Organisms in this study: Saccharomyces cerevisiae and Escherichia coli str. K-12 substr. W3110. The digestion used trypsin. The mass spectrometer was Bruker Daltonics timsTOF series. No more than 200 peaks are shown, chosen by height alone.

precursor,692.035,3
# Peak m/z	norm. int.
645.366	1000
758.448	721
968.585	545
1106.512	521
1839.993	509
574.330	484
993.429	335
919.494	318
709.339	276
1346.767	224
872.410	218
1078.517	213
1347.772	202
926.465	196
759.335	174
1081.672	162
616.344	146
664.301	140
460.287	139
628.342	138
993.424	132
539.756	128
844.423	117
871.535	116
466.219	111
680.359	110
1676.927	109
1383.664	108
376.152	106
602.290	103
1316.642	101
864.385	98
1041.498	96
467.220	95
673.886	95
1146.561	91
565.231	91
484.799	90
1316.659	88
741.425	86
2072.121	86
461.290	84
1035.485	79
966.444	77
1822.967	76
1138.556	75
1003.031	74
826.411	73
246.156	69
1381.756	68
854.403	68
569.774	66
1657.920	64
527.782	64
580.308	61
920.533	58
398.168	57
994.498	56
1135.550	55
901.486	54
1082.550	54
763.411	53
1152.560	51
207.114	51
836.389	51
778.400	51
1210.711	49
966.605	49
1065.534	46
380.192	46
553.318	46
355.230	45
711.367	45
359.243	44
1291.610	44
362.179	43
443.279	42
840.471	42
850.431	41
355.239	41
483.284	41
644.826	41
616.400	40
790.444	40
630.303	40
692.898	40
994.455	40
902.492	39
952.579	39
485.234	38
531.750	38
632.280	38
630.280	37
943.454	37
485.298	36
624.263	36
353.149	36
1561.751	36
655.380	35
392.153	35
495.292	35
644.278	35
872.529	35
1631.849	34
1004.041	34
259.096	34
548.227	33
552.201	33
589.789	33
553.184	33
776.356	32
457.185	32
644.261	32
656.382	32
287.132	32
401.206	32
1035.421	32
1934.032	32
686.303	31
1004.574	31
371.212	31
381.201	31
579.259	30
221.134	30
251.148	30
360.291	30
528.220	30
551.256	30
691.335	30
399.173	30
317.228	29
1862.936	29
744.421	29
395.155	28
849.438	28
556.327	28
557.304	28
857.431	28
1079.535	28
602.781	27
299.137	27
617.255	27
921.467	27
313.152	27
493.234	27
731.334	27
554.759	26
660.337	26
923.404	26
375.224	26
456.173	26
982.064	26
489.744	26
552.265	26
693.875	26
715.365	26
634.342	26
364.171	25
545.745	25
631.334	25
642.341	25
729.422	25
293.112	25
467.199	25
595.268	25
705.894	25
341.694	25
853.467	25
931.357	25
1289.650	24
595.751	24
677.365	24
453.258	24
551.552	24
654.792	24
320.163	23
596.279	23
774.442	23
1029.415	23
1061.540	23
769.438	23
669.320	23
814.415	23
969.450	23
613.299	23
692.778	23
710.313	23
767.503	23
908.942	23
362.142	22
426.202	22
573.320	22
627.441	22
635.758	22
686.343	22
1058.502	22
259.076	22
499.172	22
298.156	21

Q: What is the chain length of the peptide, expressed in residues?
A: Its length is 18 residues.

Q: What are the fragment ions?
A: 246.16: y2 +AR, 359.24: y3 +I, 460.29: y4 +T, 574.33: y5 +N, 645.37: y6 +A, 758.45: y7 +I, 871.54: y8 +L, 968.59: y9 +P, 484.80: y9++, 1081.67: y10 +L, 1210.71: y11 +E, 774.44: y14++ +SLH, 1676.93: y15 +E, 1839.99: y16 +Y, 398.17: b3 +AYY, 864.39: b7, 993.43: b8 +E, 1106.51: b9 +L, 602.29: b10++ +P, 1316.66: b11 +L, 715.37: b12++ +I, 556.33: y5-H2O, 557.30: y5-NH3, 628.34: y6-NH3, 741.43: y7-NH3, 371.21: y7-NH3++, 1822.97: y16-NH3, 849.44: b15-H2O++, 207.11: a2, 836.39: a7, 1078.52: a9, 251.15: int(LH), 293.11: int(YE), 362.18: int(LHE-H2O), 380.19: int(LHE), 456.17: int(YYE), 399.17: b3 isotope, 461.29: y4 isotope, 485.30: y9++ isotope

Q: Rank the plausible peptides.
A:
1. AYYESLHELPLIANTIAR (confidence 0.99)

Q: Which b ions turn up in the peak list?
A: b3, b7, b8, b9, b10, b11 and b12.